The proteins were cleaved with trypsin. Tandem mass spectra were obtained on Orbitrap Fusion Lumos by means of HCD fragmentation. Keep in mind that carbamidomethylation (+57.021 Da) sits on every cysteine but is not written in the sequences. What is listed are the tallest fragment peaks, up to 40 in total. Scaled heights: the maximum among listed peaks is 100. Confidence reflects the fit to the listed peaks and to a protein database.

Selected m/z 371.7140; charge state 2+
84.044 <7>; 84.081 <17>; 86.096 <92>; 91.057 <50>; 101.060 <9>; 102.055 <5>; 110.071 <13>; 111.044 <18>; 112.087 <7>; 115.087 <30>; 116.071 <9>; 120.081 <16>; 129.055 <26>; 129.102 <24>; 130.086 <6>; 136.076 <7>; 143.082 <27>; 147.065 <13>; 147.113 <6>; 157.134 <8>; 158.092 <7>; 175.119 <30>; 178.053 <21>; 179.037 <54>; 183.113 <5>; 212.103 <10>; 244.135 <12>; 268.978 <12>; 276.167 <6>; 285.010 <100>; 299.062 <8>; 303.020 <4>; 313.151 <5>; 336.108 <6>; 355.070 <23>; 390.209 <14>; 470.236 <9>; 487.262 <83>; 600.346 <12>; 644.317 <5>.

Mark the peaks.
175.119 -> y1 +R | 276.167 -> y2 +T | 390.209 -> y3 +N | 487.262 -> y4 +P | 244.135 -> y4²⁺ | 600.346 -> y5 +L | 143.082 -> b2 +AA | 158.092 -> y1-NH3 | 470.236 -> y4-NH3 | 115.087 -> a2 | 313.151 -> int. PNT | 86.096 -> L/I immonium | 112.087 -> R-NH3 immonium

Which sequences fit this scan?
AALPNTR
Est. probability: 99%

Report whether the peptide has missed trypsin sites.
It has none.